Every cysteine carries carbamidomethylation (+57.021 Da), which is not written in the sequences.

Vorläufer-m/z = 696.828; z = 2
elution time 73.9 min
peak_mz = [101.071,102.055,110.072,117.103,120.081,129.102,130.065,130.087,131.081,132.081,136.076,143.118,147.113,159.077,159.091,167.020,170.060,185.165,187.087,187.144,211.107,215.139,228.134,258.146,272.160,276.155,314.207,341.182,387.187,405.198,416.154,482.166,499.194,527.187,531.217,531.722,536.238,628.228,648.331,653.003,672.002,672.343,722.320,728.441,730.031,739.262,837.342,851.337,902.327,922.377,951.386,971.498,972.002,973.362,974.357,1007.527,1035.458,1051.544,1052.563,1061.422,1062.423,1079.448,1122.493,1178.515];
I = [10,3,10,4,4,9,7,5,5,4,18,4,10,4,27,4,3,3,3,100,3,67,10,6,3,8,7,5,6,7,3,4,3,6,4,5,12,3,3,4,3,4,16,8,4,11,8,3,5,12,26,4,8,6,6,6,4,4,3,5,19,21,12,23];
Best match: TLVQNDWMEEK
Match confidence: 99%
Calculated mass: 1391.6391 Da | Matched intensity: 66% | Bond coverage: 9 of 10 | From protein: ATP-dependent DNA helicase Q5 (RECQL5, O94762) | Location: 299-309 | Protein's organism: Homo sapiens | Stretches of unproven order: T1-L2
Marked peaks:
immonium Q 101.071
immonium E 102.055
y1-H2O 129.102
y1-NH3 130.087
y1 147.113
immonium W 159.091
a2 187.144
b2 215.139
internal VQ 228.134
y2-H2O 258.146
y2 276.155
b3 314.207
y3-H2O 387.187
y3 405.198
internal NDW 416.154
y8-H2O(2+) 531.217
y8-H2O(2+) M+1 531.722
y4 536.238
y5 722.320
y6 837.342
y7 951.386
y8-NH3 1062.423
y8 1079.448
y9 1178.515

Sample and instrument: Sample: Homo sapiens. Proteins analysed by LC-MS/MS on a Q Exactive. The sample: method: Q Exactive, LC-MS/MS. Proteins were digested with trypsin. Fragmentation: HCD.